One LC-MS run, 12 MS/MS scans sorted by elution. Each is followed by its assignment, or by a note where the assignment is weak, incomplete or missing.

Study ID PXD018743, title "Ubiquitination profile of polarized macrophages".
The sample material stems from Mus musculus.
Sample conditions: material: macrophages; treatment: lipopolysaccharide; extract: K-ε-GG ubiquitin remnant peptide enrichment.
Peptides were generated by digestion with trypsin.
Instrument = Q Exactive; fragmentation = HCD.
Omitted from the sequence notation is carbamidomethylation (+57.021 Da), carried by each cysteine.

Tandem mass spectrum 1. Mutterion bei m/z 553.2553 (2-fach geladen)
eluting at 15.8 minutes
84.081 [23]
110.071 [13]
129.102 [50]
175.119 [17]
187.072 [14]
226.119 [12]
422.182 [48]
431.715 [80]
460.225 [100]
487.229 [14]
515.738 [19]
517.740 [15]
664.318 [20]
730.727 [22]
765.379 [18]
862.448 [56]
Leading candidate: ADGPTK(gg)CSR
Match confidence: 98%
PTMs: a diglycine remnant of ubiquitin on K6
Explained intensity: 60%
Bond coverage: 7 of 8
Protein match: MMS19 nucleotide excision repair protein homolog (Mms19, Q9D071)
Order taken from the database: C7-S8
Interpreted peaks: 460.225 -> y_7^2, 431.715 -> y_6^2, 422.182 -> y_3, 664.318 -> y_4, 765.379 -> y_5, 175.119 -> y_1, 517.740 -> y_8^2, 187.072 -> b_2

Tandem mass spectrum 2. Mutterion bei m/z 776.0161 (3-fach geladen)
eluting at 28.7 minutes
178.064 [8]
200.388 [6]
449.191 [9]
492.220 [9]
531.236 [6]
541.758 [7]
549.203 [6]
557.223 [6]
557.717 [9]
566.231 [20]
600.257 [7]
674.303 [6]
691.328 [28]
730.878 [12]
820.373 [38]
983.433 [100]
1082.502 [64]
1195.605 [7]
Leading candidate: unidentified

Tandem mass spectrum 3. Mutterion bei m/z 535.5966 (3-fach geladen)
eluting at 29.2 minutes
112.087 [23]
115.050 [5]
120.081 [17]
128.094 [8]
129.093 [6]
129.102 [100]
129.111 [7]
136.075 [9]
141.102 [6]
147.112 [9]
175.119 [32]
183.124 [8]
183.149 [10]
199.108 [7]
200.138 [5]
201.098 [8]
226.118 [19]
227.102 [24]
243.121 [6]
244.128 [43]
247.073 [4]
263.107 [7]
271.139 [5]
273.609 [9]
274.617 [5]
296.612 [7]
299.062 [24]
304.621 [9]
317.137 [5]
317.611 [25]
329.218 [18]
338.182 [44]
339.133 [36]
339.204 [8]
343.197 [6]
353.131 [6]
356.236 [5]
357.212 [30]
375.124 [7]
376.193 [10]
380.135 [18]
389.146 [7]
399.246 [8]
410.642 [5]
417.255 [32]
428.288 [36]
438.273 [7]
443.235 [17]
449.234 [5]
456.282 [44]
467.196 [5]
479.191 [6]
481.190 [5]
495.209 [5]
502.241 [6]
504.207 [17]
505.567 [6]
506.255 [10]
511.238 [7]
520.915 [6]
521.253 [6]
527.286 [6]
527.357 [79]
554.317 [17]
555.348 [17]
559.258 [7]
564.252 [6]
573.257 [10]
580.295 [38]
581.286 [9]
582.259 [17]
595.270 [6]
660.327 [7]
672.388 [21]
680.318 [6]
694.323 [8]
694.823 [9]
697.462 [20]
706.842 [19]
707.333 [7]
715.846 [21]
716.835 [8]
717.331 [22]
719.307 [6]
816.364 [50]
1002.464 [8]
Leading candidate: unidentified

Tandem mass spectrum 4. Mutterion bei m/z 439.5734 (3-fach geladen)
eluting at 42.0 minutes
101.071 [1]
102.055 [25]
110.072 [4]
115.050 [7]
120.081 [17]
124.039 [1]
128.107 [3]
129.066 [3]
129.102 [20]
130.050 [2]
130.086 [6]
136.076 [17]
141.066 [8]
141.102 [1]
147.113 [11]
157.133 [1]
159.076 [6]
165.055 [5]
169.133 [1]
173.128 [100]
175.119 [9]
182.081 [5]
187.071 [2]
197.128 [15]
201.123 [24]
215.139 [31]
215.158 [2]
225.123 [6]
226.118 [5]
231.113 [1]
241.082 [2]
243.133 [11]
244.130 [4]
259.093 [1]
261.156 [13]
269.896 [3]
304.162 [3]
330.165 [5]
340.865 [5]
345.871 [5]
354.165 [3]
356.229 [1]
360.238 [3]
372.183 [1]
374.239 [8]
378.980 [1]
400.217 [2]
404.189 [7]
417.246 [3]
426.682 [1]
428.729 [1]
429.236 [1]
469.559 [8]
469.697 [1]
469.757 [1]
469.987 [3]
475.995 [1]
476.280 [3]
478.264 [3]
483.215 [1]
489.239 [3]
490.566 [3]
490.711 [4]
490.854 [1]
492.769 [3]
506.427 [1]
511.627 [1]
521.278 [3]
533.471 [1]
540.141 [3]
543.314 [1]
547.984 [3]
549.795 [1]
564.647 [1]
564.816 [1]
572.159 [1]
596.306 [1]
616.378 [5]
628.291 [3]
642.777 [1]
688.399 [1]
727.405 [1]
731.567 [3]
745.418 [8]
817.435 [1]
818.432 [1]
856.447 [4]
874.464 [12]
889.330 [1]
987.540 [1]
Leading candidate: SLEIEEK(gg)INK
Match confidence: 99%
PTMs: a diglycine remnant of ubiquitin on K7
Explained intensity: 48%
Bond coverage: 8 of 9
Order taken from the database: S1-L2
Interpreted peaks: 173.128 -> a_2, 102.055 -> imm E, 201.123 -> b_2, 129.102 -> y_1-H2O, 261.156 -> y_2, 874.464 -> y_6, 147.113 -> y_1, 745.418 -> y_5, 374.239 -> y_3, 130.086 -> y_1-NH3, 616.378 -> y_4, 330.165 -> b_3, 244.130 -> y_2-NH3, 856.447 -> y_6-H2O, 727.405 -> y_5-H2O, 549.795 -> y_8-H2O^2, 987.540 -> y_7, 356.229 -> y_3-H2O, 428.729 -> y_6-H2O^2

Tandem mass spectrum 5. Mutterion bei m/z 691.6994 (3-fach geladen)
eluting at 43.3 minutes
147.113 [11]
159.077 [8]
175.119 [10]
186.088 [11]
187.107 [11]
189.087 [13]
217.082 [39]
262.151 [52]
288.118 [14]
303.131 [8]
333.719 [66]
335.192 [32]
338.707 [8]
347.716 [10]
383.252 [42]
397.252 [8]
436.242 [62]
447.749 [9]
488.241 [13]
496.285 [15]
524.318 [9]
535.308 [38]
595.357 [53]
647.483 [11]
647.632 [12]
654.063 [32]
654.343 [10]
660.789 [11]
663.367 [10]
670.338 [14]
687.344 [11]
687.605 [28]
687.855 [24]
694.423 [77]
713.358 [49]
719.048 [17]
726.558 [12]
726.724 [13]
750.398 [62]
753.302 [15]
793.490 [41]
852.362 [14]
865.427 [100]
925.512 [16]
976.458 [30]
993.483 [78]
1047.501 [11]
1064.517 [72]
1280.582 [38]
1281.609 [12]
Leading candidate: no reliable match

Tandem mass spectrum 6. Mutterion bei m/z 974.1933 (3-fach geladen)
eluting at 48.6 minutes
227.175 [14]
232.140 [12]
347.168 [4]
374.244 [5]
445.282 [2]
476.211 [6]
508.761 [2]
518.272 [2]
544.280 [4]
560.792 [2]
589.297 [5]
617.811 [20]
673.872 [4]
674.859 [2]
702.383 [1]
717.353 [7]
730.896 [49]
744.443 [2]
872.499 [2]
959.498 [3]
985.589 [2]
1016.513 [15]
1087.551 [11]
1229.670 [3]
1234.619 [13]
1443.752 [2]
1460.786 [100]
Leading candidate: none found

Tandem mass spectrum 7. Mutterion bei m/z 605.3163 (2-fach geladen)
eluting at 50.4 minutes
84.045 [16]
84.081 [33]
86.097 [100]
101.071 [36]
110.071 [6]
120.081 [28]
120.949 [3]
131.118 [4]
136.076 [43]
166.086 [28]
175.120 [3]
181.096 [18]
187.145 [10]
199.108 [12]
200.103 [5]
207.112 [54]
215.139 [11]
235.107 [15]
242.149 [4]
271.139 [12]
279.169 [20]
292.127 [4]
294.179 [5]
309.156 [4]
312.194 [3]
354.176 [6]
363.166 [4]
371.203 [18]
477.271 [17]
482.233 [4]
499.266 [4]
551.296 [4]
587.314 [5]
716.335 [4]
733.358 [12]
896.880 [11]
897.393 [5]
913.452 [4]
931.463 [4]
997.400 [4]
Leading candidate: no reliable match

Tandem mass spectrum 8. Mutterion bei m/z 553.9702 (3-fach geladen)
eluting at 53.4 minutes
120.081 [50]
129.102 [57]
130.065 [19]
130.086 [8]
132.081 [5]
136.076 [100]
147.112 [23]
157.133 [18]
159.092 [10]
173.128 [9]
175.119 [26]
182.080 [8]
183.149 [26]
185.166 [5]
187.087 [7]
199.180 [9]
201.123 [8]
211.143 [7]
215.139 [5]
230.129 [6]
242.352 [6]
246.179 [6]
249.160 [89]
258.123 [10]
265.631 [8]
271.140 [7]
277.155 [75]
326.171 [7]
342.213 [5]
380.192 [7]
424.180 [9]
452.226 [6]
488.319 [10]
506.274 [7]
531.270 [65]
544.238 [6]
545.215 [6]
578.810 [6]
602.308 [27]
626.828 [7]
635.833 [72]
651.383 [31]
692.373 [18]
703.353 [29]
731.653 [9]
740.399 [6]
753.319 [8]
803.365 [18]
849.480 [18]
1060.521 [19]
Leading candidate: no confident match

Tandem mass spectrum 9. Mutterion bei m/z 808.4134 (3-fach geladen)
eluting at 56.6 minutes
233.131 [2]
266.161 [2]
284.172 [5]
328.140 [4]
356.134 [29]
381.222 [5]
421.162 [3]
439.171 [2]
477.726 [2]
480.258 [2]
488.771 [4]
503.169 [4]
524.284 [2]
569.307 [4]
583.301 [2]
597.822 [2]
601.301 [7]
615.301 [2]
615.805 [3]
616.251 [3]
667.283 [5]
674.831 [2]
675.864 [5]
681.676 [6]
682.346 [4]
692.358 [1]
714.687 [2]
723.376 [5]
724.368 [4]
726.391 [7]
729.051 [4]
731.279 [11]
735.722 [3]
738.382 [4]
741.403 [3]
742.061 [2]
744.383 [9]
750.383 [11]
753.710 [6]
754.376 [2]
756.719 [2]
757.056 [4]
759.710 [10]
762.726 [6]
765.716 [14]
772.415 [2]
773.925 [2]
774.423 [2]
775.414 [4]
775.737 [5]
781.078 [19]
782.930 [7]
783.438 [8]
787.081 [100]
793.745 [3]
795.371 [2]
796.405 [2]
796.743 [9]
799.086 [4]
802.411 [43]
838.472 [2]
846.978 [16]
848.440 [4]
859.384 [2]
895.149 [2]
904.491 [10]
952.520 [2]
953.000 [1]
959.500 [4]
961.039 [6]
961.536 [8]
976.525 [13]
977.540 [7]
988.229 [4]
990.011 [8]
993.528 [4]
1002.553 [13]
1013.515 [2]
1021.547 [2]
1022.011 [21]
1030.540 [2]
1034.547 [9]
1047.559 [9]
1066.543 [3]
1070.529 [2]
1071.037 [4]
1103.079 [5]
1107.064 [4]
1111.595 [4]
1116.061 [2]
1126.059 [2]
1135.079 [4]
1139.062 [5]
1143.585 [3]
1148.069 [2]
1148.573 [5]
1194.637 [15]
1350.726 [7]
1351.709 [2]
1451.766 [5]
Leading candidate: no confident match

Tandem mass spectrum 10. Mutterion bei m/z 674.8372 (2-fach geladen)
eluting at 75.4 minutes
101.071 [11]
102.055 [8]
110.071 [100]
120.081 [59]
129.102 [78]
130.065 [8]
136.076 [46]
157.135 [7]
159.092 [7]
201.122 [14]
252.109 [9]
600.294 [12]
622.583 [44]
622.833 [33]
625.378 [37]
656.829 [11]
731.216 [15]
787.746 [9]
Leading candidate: TVNMDYLSHIR
Match confidence: 40%
Interpreted peaks: 110.071 -> imm H, 136.076 -> imm Y, 625.378 -> y_5, 201.122 -> b_2

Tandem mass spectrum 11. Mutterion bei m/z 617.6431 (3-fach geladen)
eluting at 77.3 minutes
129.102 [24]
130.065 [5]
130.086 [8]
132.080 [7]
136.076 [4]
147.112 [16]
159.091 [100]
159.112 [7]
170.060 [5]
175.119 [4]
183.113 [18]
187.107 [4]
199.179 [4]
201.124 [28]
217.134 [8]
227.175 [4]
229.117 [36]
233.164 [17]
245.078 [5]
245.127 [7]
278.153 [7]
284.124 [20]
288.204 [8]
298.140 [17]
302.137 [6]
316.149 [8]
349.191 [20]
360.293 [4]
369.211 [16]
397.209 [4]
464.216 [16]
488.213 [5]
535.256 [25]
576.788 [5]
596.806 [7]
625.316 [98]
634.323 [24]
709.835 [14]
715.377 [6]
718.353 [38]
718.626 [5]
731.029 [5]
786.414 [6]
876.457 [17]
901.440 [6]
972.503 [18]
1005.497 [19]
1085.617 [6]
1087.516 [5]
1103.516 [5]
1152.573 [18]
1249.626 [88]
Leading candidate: no confident match

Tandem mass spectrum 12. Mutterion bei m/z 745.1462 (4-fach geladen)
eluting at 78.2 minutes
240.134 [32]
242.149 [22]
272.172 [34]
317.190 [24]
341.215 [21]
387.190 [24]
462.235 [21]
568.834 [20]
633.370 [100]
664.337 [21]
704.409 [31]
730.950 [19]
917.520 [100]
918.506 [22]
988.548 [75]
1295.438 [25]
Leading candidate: EKEPEEEVHDLTK(gg)VVLAGGVAPTLFR
Match confidence: 55%
Interpreted peaks: 917.520 -> y_9, 633.370 -> y_5, 988.548 -> y_10, 240.134 -> b_2-H2O, 704.409 -> y_6, 317.190 -> y_5^2, 387.190 -> b_3, 242.149 -> internal LAG, 341.215 -> internal VLAG